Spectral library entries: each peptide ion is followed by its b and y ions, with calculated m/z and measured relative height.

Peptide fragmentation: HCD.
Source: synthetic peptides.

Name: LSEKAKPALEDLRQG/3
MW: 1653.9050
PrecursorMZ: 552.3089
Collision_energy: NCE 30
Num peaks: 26
201.123 44 b2
204.098 7 y2
360.199 8 y3
377.727 5 b7++
413.245 12 b8++
415.722 8 y7++
458.261 7 b4
469.787 10 b9++
473.283 92 y4
499.767 54 y9++
529.298 15 b5
534.308 14 b10++
563.814 17 y10++
588.310 68 y5
591.822 27 b11++
599.333 36 y11++
657.393 8 b6
663.380 92 y12++
717.353 100 y6
727.902 56 y13++
771.418 100 y14++
825.483 39 b8
830.437 42 y7
901.474 20 y8
998.527 71 y9
1197.659 7 y11

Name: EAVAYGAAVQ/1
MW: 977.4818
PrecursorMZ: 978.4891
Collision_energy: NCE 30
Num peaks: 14
147.076 64 y1
201.087 40 b2
246.145 64 y2
300.155 71 b3
317.182 15 y3
371.193 72 b4
445.241 15 y5
534.256 28 b5
591.277 45 b6
608.304 24 y6
662.314 100 b7
679.341 8 y7
733.352 99 b8
832.420 11 b9

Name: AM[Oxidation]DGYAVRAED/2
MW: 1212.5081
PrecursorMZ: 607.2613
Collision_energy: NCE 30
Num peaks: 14
134.045 4 y1
219.080 31 b2
334.107 9 b3
391.128 4 b4
490.226 21 y4
540.743 3 b10++
554.192 6 b5
571.743 11 y10++
589.294 22 y5
660.331 42 y6
823.394 17 y7
880.416 37 y8
951.435 3 b9
995.443 100 y9

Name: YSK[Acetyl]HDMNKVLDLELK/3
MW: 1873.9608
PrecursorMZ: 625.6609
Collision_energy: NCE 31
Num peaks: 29
147.113 48 y1
251.103 9 b2
260.197 68 y2
337.151 3 b5++
421.208 5 b3
459.692 3 b7++
479.303 5 y8++
502.324 34 y4
523.740 18 b8++
536.324 3 y9++
558.267 5 b4
573.274 32 b9++
617.350 32 y5
629.816 14 b10++
659.358 13 y11++
673.294 23 b5
687.330 20 b11++
727.887 46 y12++
730.435 100 y6
743.872 11 b12++
804.334 11 b6
808.393 14 b13++
812.940 26 y13++
829.503 62 y7
856.456 52 y14++
918.377 34 b7
957.598 8 y8
1046.472 12 b8
1071.641 4 y9

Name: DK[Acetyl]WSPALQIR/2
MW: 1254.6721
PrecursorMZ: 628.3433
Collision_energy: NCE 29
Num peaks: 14
175.119 5 y1
286.140 92 b2
288.203 5 y2
349.221 5 y6++
416.262 7 y3
472.219 27 b3
529.346 4 y4
559.251 12 b4
570.830 1 y9++
600.383 4 y5
697.436 87 y6
784.468 88 y7
840.425 1 b7
970.547 100 y8

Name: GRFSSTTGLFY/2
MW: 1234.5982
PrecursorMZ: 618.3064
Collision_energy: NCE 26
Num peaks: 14
182.081 31 y1
329.150 75 y2
397.693 8 b8++
442.234 1 y3
448.230 2 b4
454.235 21 b9++
527.769 10 b10++
535.262 2 b5
600.303 2 y5
636.310 4 b6
737.358 5 b7
794.379 26 b8
907.463 100 b9
1054.532 24 b10

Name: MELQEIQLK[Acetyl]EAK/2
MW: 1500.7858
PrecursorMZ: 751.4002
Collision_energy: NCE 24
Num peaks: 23
147.113 8 y1
218.150 14 y2
261.090 81 b2
347.193 22 y3
374.174 34 b3
502.233 20 b4
517.298 28 y4
564.817 14 y9++
621.359 60 y10++
630.382 32 y5
631.276 29 b5
685.880 5 y11++
744.360 18 b6
758.441 68 y6
871.525 70 y7
985.502 10 b8
1000.567 100 y8
1128.626 68 y9
1155.608 10 b9
1241.710 43 y10
1284.650 6 b10
1355.688 1 b11
1370.753 5 y11

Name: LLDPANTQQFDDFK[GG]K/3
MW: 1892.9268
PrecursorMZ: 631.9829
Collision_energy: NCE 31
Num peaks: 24
147.113 13 y1
227.175 47 b2
342.202 38 b3
389.251 19 y2
457.224 4 y6++
510.292 8 b5
536.319 18 y3
624.335 12 b6
651.346 23 y4
692.828 8 y10++
725.383 7 b7
728.347 3 y11++
766.373 41 y5
776.873 100 y12++
834.387 39 y13++
853.441 6 b8
890.929 4 y14++
913.441 55 y6
981.500 4 b9
1041.500 33 y7
1169.559 10 y8
1270.606 14 y9
1384.649 10 y10
1455.686 4 y11

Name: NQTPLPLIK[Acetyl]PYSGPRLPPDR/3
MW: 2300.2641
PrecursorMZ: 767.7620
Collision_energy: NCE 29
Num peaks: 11
175.119 9 y1
243.109 32 b2
344.156 16 b3
627.833 7 y11++
712.886 9 y12++
769.428 8 y13++
825.970 2 y14++
874.496 64 y15++
931.038 6 y16++
979.565 100 y17++
1030.089 19 y18++

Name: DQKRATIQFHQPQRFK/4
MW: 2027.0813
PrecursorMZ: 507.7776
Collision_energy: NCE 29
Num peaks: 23
147.113 11 y1
244.093 7 b2
338.200 25 y5++
402.230 7 y6++
409.219 11 b10+++
450.282 4 y3
451.906 54 b11+++
470.759 18 y7++
471.262 11 b8++
544.293 14 y8++
544.796 14 b9++
552.974 11 y13+++
578.976 4 b14+++
595.673 57 y14+++
599.326 39 b5
608.323 21 y9++
613.325 68 b10++
638.359 7 y15+++
664.865 7 y10++
675.394 100 y5
677.355 14 b11++
715.389 7 y11++
803.452 7 y6

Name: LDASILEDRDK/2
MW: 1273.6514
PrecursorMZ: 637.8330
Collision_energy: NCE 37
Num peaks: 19
147.113 4 y1
229.118 83 b2
262.140 4 y2
300.155 17 b3
387.187 14 b4
388.201 6 y6++
418.241 28 y3
444.743 4 y7++
488.259 6 y8++
500.271 2 b5
523.777 6 y9++
533.268 32 y4
581.291 4 y10++
662.310 46 y5
775.394 100 y6
888.479 34 y7
975.511 36 y8
1046.548 29 y9
1161.575 19 y10

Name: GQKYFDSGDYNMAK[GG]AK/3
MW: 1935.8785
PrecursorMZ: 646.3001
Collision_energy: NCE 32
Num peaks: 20
147.113 26 y1
186.087 18 b2
218.150 23 y2
314.182 31 b3
460.288 51 y3
477.246 21 b4
531.325 100 y4
624.314 20 b5
638.267 7 b11++
662.365 81 y5
739.341 21 b6
776.408 59 y6
826.373 8 b7
876.406 10 y14++
883.394 5 b8
939.472 17 y7
998.421 50 b9
1054.499 8 y8
1111.520 7 y9
1161.485 11 b10

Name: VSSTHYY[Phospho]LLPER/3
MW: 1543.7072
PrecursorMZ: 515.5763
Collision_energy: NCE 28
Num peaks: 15
175.119 10 y1
187.108 9 b2
201.111 4 y3++
401.214 43 y3
514.298 7 y4
517.241 1 y7++
585.771 28 y8++
627.382 6 y5
636.295 8 y9++
679.811 35 y10++
723.327 100 y11++
870.412 11 y6
918.339 4 b7
1031.423 8 b8
1033.475 18 y7

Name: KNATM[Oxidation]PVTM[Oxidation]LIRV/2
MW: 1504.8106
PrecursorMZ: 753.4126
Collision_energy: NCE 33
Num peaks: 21
118.086 8 y1
243.145 30 b2
274.187 20 y2
314.182 30 b3
387.271 8 y3
415.230 16 b4
472.784 11 y8++
500.355 11 y4
546.301 5 y9++
562.265 20 b5
647.391 6 y5
694.873 9 b12++
748.439 20 y6
758.387 5 b7
847.507 6 y7
859.434 3 b8
944.560 100 y8
1091.595 11 y9
1192.643 8 y10
1263.680 5 y11
1377.723 5 y12